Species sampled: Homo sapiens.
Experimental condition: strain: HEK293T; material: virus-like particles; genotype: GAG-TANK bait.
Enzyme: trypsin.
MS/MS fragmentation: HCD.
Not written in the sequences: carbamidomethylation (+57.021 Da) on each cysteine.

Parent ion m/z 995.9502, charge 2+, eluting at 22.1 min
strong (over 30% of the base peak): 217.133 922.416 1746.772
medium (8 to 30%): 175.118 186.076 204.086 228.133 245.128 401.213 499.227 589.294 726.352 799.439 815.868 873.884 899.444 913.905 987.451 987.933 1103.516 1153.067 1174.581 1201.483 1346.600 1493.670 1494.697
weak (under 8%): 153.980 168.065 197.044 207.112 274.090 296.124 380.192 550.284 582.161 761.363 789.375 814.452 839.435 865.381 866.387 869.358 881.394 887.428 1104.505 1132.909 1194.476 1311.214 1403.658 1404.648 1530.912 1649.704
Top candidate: FPPMDNDSTFLHSTPER
Match confidence: near certain
Mods: none; Monoisotopic mass: 1989.8891 Da; Precursor error: -1.6 ppm; Explained intensity: 51%; Backbone bonds with an ion: 10 of 16; Protein match: TRAF family member-associated NF-kappa-B activator (TANK, Q92844); Species: Homo sapiens; Neutral mass: 1989.886 Da; Order taken from the database: M4-D5, N6-D7, S8-F10, S13-T14, P15-E16
Fragment matches:
175.118 → y1
401.213 → y3
589.294 → y5
726.352 → y6
839.435 → y7
1174.581 → y10
1403.658 → y12
1649.704 → y14
1746.772 → y15
873.884 → y15++
922.416 → y16++
245.128 → b2
865.381 → y15-NH3++
913.905 → y16-NH3++
217.133 → a2